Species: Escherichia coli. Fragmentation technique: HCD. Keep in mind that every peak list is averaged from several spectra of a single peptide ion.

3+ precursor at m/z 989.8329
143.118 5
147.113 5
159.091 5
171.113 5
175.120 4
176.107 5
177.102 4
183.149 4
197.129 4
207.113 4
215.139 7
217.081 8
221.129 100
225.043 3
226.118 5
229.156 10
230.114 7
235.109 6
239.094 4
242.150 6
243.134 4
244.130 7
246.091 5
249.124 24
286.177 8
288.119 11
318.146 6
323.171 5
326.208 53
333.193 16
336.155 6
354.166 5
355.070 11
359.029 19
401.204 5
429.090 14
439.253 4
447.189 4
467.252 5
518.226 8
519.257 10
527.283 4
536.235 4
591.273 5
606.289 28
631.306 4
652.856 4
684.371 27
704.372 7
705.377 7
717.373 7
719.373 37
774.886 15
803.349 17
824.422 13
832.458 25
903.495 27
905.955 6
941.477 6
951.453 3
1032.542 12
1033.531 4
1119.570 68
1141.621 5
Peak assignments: 147.113: y1+ | 333.193: y2+ | 519.257: y4+ | 606.289: y5+ | 719.373: y6+ | 832.458: y7+ | 903.495: y8+ | 1032.542: y9+ | 1119.570: y10+ | 941.477: y16-H2O++ | 318.146: a3+ | 288.119: internal SEA | 336.155: internal TFS | 401.204: internal SEAI | 159.091: imm. W | 1033.531: y9+ iso1
Candidate: DVMPEVNAVLEKM[Oxidation]KTFSEAIISGEWK - low; or DVM[Oxidation]PEVNAVLEKMKTFSEAIISGEWK - very low
Protein: Glucose-6-phosphate isomerase (pgi, P0A6T1)
Taxon: Escherichia coli